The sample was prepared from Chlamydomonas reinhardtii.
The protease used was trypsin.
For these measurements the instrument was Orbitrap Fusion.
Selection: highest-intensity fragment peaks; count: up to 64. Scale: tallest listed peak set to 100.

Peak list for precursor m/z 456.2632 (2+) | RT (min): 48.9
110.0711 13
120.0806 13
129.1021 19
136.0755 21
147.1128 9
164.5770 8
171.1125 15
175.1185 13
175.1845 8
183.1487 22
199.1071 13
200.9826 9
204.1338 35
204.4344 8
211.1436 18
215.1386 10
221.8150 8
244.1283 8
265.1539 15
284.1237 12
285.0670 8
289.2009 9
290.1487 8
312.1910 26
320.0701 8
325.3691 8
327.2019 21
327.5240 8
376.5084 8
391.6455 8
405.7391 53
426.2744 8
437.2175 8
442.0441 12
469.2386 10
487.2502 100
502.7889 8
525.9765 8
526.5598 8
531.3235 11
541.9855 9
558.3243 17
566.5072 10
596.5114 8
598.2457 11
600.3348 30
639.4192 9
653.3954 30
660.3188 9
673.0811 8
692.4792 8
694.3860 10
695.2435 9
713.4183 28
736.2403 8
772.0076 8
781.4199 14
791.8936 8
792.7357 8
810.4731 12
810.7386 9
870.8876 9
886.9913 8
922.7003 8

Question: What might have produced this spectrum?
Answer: TPLLPADGK
Confidence: 99%

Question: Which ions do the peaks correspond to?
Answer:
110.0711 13 ?
120.0806 13 ?
129.1021 19 y1-18
136.0755 21 ?
147.1128 9 y1
164.5770 8 ?
171.1125 15 a2
175.1185 13 ?
175.1845 8 ?
183.1487 22 ?
199.1071 13 b2
200.9826 9 ?
204.1338 35 y2
204.4344 8 ?
211.1436 18 ?
215.1386 10 ?
221.8150 8 ?
244.1283 8 y5^2
265.1539 15 ?
284.1237 12 int. PAD
285.0670 8 ?
289.2009 9 ?
290.1487 8 ?
312.1910 26 b3
320.0701 8 ?
325.3691 8 ?
327.2019 21 ?
327.5240 8 ?
376.5084 8 ?
391.6455 8 ?
405.7391 53 y8^2
426.2744 8 ?
437.2175 8 ?
442.0441 12 ?
469.2386 10 y5-18
487.2502 100 y5
502.7889 8 ?
525.9765 8 ?
526.5598 8 ?
531.3235 11 ?
541.9855 9 ?
558.3243 17 ?
566.5072 10 ?
596.5114 8 ?
598.2457 11 ?
600.3348 30 y6
639.4192 9 ?
653.3954 30 ?
660.3188 9 ?
673.0811 8 ?
692.4792 8 ?
694.3860 10 ?
695.2435 9 ?
713.4183 28 y7
736.2403 8 ?
772.0076 8 ?
781.4199 14 ?
791.8936 8 ?
792.7357 8 ?
810.4731 12 y8
810.7386 9 ?
870.8876 9 ?
886.9913 8 ?
922.7003 8 ?